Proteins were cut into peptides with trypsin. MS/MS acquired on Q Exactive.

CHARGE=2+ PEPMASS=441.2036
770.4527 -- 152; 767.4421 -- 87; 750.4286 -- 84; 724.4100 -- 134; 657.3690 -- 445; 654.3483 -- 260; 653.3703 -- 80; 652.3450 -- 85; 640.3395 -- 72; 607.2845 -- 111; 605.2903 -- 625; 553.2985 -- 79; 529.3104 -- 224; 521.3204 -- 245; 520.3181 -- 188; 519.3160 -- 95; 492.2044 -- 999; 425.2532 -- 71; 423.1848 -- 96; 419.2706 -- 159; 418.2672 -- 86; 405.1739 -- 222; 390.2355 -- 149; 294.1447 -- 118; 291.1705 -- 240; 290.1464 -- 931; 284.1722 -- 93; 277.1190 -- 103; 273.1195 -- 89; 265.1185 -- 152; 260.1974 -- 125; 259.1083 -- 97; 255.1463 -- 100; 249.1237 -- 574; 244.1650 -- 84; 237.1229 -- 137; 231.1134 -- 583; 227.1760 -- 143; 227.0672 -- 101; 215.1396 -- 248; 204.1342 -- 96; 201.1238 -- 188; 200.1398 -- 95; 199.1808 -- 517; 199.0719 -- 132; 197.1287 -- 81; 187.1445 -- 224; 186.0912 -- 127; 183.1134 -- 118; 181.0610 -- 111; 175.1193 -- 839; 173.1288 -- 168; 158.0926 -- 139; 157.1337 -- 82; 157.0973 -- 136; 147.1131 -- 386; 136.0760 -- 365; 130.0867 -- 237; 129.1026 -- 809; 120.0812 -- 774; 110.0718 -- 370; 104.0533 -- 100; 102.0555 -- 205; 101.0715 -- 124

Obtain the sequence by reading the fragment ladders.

Converting the precursor at m/z 441.2036 (2+) to neutral mass gives 880.393 Da.

Take water plus a proton (19.018) as the start and read the y series from the C-terminus:
y1 175.1193: +156.1015 = R
y2 290.1464: +115.0271 = D
y3 405.1739: +115.0275 = D
y4 492.2044: +87.0305 = S
y5 605.2903: +113.0859 = L/I
Step from the final y ion to the whole peptide (MH+): 276.11 = a gap that fits E + F (order open)

The steps fix <276.11>LSDDR, where a mass stands for residues that they leave open. I and L are not distinguished.

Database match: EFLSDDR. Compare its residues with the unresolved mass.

EF weighs 276.111, for the gap of 276.11.
Whole peptide: calculated 880.393 Da, measured 880.393.

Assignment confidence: very high
Peak assignments: a1 102.0555 | immonium F 120.0812 | y1-NH3 158.0926 | y1 175.1193 | a2 249.1237 | b2-H2O 259.1083 | y2-NH3 273.1195 | b2 277.1190 | y2 290.1464 | y5-H2O(2+) 294.1447 | y3 405.1739 | y4 492.2044 | y5 605.2903